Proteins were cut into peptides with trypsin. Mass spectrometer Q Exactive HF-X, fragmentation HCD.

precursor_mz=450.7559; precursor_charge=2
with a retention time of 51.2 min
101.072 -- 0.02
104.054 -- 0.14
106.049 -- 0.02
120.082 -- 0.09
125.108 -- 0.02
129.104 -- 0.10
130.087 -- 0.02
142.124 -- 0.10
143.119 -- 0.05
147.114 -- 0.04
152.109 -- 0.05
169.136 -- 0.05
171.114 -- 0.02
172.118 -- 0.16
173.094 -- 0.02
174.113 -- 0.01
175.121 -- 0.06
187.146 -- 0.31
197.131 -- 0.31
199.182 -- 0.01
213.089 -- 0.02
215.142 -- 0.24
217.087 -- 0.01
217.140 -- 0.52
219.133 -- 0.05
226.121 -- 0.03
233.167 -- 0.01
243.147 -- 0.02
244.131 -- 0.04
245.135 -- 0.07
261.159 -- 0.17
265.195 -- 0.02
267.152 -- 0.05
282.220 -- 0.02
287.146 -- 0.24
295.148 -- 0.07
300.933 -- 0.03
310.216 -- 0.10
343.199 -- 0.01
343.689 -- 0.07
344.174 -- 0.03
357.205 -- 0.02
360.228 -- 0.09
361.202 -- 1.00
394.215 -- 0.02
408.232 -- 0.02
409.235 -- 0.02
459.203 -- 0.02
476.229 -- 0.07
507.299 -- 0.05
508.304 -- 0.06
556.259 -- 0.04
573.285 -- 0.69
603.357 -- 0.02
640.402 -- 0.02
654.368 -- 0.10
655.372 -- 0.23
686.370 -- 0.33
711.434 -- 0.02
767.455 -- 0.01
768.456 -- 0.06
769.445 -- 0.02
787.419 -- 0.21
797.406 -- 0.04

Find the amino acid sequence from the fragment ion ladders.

Taking the precursor at m/z 450.7559 with its charge of 2+, we get a neutral mass of 899.497 Da.

The y-ion series, read from the C-terminus, with a start of 19.018 (water plus a proton):
y1 175.121: +156.103 = R
y2 361.202: +186.081 = W
y3 476.229: +115.027 = D
y4 573.285: +97.056 = P
y5 686.370: +113.085 = L/I
y6 787.419: +101.049 = T
Subtracting the last y ion from MH+: 113.09 = L/I

The matched sequence, LTLPDWR, has a theoretical mass of 899.487 Da. The ladders do not distinguish L from I.

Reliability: very high, 99%
Peak assignments: y1 = 175.12; a2 = 187.15; b2-H2O = 197.13; PD internal = 213.09; b2 = 215.14; y4^2+ = 287.15; b3-H2O = 310.22; y5^2+ = 343.69; y2-NH3 = 344.17; y2 = 361.20; y6^2+ = 394.22; y3-NH3 = 459.20; y3 = 476.23; y4-NH3 = 556.26; y4 = 573.29; y5 = 686.37; y6 = 787.42